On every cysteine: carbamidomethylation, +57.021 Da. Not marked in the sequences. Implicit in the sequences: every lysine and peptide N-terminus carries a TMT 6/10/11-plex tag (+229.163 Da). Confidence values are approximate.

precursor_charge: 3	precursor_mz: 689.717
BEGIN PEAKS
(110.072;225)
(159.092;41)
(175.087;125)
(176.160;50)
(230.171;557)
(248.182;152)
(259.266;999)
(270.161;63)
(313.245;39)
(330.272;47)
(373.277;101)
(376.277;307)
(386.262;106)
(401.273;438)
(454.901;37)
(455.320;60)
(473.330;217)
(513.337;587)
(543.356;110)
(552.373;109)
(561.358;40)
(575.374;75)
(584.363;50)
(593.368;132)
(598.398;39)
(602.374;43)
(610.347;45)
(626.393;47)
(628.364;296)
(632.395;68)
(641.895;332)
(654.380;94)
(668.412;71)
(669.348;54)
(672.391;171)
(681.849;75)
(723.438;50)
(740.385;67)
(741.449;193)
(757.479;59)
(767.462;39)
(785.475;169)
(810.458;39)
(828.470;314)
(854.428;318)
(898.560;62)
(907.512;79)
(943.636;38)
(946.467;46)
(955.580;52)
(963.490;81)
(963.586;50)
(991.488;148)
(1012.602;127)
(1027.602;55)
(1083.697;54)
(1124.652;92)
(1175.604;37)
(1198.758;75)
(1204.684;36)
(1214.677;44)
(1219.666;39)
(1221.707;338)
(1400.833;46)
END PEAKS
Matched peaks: 376.277 y1 +K; 561.358 y3 +NA; 632.395 y4 +A; 963.586 y7 +AFL; 669.348 b3 +FYE; 740.385 b4 +A; 854.428 b5 +N; 991.488 b6 +H; 1175.604 b8 +IA; 963.490 a6; 110.072 immonium H; 230.171 intact tag
What it could be:
  FYEANHIAFLANAK: very high
PTMs: only the fixed ones; Bonds covered: 9 of 13; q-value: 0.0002; Taxon: Bacillus subtilis; Measured neutral mass: 2066.129 Da; Residues whose order the peaks leave open: F1-E3, F9-L10, N12-A13

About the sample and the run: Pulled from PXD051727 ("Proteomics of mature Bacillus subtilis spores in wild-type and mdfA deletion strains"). The sample was obtained from Bacillus subtilis PY79. Experimental condition: strain: PY79; material: mature spores; extract: high pH reversed-phase peptide fraction; fraction: 7. Proteolysis was carried out with trypsin. Spectra were acquired on Orbitrap Fusion.